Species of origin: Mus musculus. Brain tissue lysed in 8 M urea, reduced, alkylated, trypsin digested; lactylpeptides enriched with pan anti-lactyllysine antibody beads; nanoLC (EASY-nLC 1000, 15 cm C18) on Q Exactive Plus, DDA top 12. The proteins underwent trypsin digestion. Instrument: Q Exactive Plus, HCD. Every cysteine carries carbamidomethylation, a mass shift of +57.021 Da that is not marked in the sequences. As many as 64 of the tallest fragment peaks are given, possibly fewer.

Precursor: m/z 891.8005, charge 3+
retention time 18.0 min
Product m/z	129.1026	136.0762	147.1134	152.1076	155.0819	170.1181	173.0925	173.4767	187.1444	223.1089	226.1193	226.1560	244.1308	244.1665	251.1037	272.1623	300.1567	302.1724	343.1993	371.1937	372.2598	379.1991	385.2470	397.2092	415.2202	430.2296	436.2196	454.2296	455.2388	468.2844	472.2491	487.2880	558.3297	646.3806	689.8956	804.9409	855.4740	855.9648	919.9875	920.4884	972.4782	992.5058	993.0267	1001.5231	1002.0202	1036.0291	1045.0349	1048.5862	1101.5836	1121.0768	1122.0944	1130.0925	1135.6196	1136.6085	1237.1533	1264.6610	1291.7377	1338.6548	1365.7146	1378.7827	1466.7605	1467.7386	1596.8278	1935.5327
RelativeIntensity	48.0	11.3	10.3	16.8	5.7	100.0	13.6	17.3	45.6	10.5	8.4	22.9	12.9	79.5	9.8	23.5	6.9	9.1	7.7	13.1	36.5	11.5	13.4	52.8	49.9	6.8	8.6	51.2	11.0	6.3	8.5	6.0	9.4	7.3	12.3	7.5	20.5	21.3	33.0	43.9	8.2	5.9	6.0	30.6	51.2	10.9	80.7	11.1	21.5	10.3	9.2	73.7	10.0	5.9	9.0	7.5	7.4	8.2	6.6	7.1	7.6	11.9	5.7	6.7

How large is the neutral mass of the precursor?
2672.380 Da [(m/z − 1.00728) × 3].

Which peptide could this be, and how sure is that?
EAK(hib)GLSYETTESPRPVGQVADKPK (confidence 90%)

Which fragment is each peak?
y1 = 147.11, y2 = 244.17, y3 = 372.26, y4 = 487.29, y5 = 558.33, y12 = 1291.74, y12++ = 646.38, y13 = 1378.78, y13++ = 689.90, y15++ = 804.94, y16++ = 855.47, y17++ = 919.99, y18++ = 1001.52, y19++ = 1045.03, y20++ = 1101.58, y21++ = 1130.09, y22++ = 1237.15, b3 = 415.22, b4 = 472.25, y1-H2O = 129.10, y2-H2O = 226.16, y18-H2O++ = 992.51, y19-H2O++ = 1036.03, y21-H2O++ = 1121.08, b3-H2O = 397.21, b4-H2O = 454.23, a2 = 173.09, int SY-CO = 223.11, int DK = 244.13, int SY = 251.10, int K(hib)G = 272.16, int AK(hib)G = 343.20, int K(hib)GL = 385.25, immonium Y = 136.08, y17++ M+1 = 920.49, y18++ M+1 = 1002.02

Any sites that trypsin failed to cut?
None present.

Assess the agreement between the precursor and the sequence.
The expected m/z is 891.7959, making the error +5.2 ppm.